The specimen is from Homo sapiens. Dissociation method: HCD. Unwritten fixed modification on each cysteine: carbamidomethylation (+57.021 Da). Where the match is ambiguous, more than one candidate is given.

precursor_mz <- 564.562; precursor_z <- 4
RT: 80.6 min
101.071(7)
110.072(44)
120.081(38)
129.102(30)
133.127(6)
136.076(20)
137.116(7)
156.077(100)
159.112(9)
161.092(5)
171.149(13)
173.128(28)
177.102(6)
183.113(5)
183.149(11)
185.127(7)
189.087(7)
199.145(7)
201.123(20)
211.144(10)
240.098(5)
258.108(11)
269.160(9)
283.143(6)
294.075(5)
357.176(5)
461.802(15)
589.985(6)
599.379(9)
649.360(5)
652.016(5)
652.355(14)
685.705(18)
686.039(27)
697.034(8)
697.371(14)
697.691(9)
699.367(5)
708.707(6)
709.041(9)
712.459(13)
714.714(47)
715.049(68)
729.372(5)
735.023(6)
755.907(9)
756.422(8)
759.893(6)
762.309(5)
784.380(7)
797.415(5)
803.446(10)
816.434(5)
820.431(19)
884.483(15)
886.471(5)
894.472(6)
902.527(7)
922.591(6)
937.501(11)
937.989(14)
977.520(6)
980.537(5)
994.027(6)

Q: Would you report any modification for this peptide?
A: No.

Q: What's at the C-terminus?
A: Residue: histidine (H).

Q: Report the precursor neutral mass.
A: 2254.219 Da, from (m/z − 1.00728) × 4.

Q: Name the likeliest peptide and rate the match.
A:
1. ISTSVKELENFRNLLQNIH [very strong, 99%]

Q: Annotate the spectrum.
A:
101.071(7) Imm-Q
110.072(44) Imm-H
120.081(38) Imm-F
129.102(30) ?
133.127(6) ?
136.076(20) ?
137.116(7) ?
156.077(100) y1
159.112(9) ?
161.092(5) internal-ST-CO
171.149(13) ?
173.128(28) a2
177.102(6) ?
183.113(5) b2-H2O
183.149(11) ?
185.127(7) ?
189.087(7) internal-ST
199.145(7) ?
201.123(20) b2
211.144(10) ?
240.098(5) ?
258.108(11) ?
269.160(9) y2
283.143(6) ?
294.075(5) ?
357.176(5) internal-LEN
461.802(15) ?
589.985(6) y14^3+
599.379(9) ?
649.360(5) ?
652.016(5) y16^3+
652.355(14) ?
685.705(18) y17^3+
686.039(27) y17^3+ isotope
697.034(8) ?
697.371(14) ?
697.691(9) ?
699.367(5) y11^2+
708.707(6) ?
709.041(9) ?
712.459(13) ?
714.714(47) y18^3+
715.049(68) y18^3+ isotope
729.372(5) ?
735.023(6) ?
755.907(9) y12^2+
756.422(8) ?
759.893(6) b13^2+
762.309(5) ?
784.380(7) ?
797.415(5) ?
803.446(10) ?
816.434(5) b14^2+
820.431(19) y13^2+
884.483(15) y14^2+
886.471(5) ?
894.472(6) ?
902.527(7) ?
922.591(6) ?
937.501(11) ?
937.989(14) ?
977.520(6) y16^2+
980.537(5) ?
994.027(6) b17^2+

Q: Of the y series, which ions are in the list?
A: y1, y2, y11, y12, y13, y14, y16, y17 and y18.

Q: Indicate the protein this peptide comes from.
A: ERO1-like protein alpha (ERO1A, Q96HE7), residues 450 to 468.

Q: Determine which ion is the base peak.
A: m/z: 156.077 | Ion: y1 | Description: the last residue (H), charge 1+

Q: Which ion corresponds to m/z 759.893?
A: It is b13^2+ at m/z 759.893: the first 13 residues (ISTSVKELENFRN), charge 2+.